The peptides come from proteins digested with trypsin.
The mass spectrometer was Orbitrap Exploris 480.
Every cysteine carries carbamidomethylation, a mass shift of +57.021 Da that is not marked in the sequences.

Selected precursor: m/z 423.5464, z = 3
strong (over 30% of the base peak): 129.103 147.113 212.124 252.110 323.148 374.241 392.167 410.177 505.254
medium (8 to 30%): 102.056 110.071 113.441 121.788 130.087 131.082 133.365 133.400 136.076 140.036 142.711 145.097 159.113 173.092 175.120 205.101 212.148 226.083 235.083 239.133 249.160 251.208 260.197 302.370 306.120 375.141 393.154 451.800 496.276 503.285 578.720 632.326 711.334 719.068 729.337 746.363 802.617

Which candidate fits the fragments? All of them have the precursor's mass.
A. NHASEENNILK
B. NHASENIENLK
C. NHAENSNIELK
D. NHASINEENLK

Option D, NHASINEENLK.

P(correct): 0.99
Annotated peaks: 102.056 is imm(E); 110.071 is imm(H); 129.103 is y1-H2O; 130.087 is y1-NH3; 147.113 is y1; 235.083 is b2-NH3; 252.110 is b2; 260.197 is y2; 306.120 is b3-NH3; 323.148 is b3; 374.241 is y3; 392.167 is b4-H2O; 393.154 is b4-NH3; 410.177 is b4; 503.285 is y4; 505.254 is b5-H2O; 632.326 is y5; 729.337 is y6-NH3; 746.363 is y6